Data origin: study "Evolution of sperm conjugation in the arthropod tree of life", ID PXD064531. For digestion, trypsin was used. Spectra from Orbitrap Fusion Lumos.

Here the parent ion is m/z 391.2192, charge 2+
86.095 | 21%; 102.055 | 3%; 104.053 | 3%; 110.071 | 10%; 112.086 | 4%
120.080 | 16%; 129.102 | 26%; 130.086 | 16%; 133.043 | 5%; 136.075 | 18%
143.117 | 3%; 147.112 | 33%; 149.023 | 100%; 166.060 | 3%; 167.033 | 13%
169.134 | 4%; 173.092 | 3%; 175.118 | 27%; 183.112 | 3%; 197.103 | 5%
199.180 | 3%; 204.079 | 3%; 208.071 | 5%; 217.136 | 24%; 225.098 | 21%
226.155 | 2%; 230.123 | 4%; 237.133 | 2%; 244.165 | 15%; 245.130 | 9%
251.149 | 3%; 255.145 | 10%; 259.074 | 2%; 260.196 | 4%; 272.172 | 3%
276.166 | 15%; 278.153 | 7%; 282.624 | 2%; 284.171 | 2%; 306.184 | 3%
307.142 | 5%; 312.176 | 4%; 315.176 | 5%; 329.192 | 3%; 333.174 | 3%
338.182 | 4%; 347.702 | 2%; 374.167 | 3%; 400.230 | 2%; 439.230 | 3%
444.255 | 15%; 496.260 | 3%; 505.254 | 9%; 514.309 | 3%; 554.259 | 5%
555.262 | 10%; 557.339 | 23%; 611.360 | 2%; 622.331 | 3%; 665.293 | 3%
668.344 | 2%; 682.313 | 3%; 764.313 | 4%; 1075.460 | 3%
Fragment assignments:
- y1, 175.12
- y2, 272.17
- y4, 444.26
- y5, 557.34
- y6^2, 347.70
- b2, 225.10
- b3, 338.18
- b4, 439.23
- y2-NH3, 255.15
- a2, 197.10
- immonium L/I, 86.10
- immonium H, 110.07
- immonium R-NH3, 112.09
Proposed peptide: SHLTAPR
Conf.: 99%
PTMs: none
Formula: C33H56N12O10
Error: -0.5 ppm
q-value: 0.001
Observed mass: 780.424 Da
Specificity: one end was not made by the enzyme
Stretches of unproven order: none